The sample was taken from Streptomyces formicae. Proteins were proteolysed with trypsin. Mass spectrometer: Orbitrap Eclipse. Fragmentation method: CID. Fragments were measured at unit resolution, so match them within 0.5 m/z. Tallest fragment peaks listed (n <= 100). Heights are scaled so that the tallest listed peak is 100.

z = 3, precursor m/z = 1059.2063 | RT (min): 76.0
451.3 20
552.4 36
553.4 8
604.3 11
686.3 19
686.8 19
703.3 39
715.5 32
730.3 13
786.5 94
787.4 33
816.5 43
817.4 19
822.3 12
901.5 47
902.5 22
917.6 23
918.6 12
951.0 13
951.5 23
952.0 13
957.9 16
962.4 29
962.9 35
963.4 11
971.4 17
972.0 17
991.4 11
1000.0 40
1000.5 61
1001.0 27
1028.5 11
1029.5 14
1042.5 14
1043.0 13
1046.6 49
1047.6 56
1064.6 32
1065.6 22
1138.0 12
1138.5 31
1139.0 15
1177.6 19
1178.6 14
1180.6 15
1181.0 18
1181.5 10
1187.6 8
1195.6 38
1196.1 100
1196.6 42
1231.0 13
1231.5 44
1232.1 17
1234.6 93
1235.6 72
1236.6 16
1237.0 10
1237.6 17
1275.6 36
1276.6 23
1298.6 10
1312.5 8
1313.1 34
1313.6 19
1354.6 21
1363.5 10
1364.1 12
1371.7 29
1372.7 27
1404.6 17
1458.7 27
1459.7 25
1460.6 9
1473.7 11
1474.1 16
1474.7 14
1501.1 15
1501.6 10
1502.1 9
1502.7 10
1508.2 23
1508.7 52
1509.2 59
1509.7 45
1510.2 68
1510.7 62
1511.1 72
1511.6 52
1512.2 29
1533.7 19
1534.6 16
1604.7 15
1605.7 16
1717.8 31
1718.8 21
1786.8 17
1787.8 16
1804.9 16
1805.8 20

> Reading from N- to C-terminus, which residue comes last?
Lysine, written K.

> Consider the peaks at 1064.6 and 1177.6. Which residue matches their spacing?
Peak-to-peak difference 113.0; matches leucine or isoleucine (L/I), residue mass 113.1.

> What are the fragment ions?
451.3 = y1, 552.4 = y2, 553.4 = y2 13C, 604.3 = b3, 703.3 = b4, 715.5 = y3, 786.5 = y4, 787.4 = y4 13C, 816.5 = b5, 817.4 = b5 13C, 901.5 = y5, 902.5 = y5 13C, 917.6 = b6, 918.6 = b6 13C, 951.0 = y14^2, 962.4 = b16-18^2, 972.0 = b16^2, 1000.0 = b17^2, 1029.5 = b7-17, 1046.6 = b7, 1047.6 = b18-18^2 or y6-17, 1064.6 = y6, 1138.5 = b19^2, 1177.6 = y7, 1178.6 = y7 13C, 1181.0 = y19^2, 1196.1 = b20^2, 1231.5 = b21^2, 1234.6 = y8, 1235.6 = y8 13C, 1237.6 = y20^2, 1275.6 = b10, 1276.6 = b10 13C, 1313.1 = b22^2, 1371.7 = y9, 1372.7 = y9 13C, 1404.6 = b11, 1458.7 = y10, 1459.7 = y10 13C, 1533.7 = b12, 1534.6 = b12 13C, 1604.7 = b13, 1605.7 = b13 13C, 1717.8 = b14, 1718.8 = b14 13C, 1804.9 = b15, 1805.8 = b15 13C

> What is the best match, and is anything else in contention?
- [+304.2071]-GQNVLTEGGDEEALSHGIYDAYTK[+304.2071] (very strong)

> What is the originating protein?
Fumarate hydratase class I (KY5_5170c, A0A291QF56), residues 116 to 139.

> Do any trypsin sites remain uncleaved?
The peptide contains none.

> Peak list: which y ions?
y1, y2, y3, y4, y5, y6, y7, y8, y9, y10, y14, y19 and y20.

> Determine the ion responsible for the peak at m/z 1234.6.
At m/z 1234.6: y8, corresponding to the last 8 residues (GIYDAYTK), charge 1+.